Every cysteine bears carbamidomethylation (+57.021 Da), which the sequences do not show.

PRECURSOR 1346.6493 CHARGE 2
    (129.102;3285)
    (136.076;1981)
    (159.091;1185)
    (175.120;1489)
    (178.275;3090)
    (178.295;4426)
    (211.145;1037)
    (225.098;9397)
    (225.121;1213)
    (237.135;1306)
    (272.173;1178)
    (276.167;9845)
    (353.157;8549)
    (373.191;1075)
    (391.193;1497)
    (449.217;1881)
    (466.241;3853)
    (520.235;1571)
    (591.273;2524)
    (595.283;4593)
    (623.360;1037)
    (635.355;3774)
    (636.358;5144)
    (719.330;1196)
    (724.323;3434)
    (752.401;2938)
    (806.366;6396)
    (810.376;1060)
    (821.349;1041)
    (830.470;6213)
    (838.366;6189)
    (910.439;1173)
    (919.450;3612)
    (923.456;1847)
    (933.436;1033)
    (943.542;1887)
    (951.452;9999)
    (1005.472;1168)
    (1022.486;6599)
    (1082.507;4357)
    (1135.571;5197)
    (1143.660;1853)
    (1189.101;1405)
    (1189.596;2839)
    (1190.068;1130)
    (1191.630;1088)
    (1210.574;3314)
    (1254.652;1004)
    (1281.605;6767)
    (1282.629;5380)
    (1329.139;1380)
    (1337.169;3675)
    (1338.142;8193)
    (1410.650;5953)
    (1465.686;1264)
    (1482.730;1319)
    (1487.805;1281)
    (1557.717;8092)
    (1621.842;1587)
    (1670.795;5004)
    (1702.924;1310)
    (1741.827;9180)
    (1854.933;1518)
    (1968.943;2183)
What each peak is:
y1 +R	175.120
y2 +T	276.167
y3 +D	391.193
y4 +E	520.235
y5 +A	591.273
y6 +Q	719.330
y7 +S	806.366
y8 +L	919.450
y9 +Y	1082.507
y10 +Q	1210.574
y11 +A	1281.605
y12 +E	1410.650
y13 +F	1557.717
y14 +L	1670.795
y15 +A	1741.827
y16 +I	1854.933
y17 +N	1968.943
b2 +SH	225.098
b3 +Q	353.157
b4 +L	466.241
b5 +E	595.283
b6 +E	724.323
b7 +N	838.366
b8 +I	951.452
b9 +A	1022.486
b10 +L	1135.571
b11 +F	1282.629
b13 +EA	1482.730
b4-NH3	449.217
b7-NH3	821.349
b8-H2O	933.436
b9-NH3	1005.472
b13-NH3	1465.686
a7	810.376
a8	923.456
a11	1254.652
precursor-NH3++	1338.142
imm(Y)	136.076
Assignment: SHQLEENIALFEAQYLSQAEDTR
Conf.: 99%
Other contenders: none in contention
Mods: none | Share of listed intensity explained: 73% | Backbone bonds with an ion: 21 of 22 | Species: Mus musculus | Precursor neutral mass: 2691.284 Da

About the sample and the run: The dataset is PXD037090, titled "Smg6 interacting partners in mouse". Species: Mus musculus. Experimental condition: material: chromatoid body from testis; genotype: Smg6 germ-cell conditional knockout (Ngn3-Cre); extract: DDX4 immunoprecipitation (chromatoid body isolation). The proteins were cleaved with trypsin. MS2 spectra: HCD, acquired on LTQ Orbitrap Elite.